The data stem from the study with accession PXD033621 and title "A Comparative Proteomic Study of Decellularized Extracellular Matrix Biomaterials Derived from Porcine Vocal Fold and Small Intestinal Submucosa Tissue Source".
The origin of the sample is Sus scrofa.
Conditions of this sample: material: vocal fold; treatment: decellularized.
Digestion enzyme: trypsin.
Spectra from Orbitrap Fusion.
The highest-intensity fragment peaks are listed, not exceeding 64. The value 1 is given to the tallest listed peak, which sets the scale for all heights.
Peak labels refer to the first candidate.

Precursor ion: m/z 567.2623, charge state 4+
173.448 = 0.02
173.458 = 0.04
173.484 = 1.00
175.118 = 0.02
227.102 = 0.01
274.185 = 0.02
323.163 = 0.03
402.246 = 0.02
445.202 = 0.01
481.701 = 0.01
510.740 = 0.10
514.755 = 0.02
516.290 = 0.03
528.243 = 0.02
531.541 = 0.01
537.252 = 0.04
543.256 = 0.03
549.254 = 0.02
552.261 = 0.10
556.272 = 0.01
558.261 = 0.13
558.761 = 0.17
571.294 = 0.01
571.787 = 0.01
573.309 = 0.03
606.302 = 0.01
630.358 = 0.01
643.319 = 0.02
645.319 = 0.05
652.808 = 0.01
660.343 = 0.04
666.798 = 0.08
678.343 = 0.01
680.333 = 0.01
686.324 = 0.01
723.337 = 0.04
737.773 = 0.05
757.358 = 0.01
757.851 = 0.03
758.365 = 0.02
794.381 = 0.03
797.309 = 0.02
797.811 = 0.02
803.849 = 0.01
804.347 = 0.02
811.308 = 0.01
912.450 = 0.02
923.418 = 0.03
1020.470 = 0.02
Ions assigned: 175.12 y1; 274.19 y2; 402.25 y3; 516.29 y4; 573.31 y5; 643.32 y6-NH3; 660.34 y6; 666.80 b11++; 723.34 b12++; 757.36 b7-H2O; 803.85 b13++; 804.35 b13++ isotope
Peptide call: IGKVDC[Carboxymethyl]TQHYELC[Carboxymethyl]SGNQVR (0.90)
PTMs: carboxymethylation on C6 and carboxymethylation on C13
Calculated mass: 2265.0154 Da
Share of listed intensity explained: 14%
Cleavages seen: 8 of 18
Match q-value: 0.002
Neutral mass: 2265.020 Da
Stretches of unproven order: I1-E11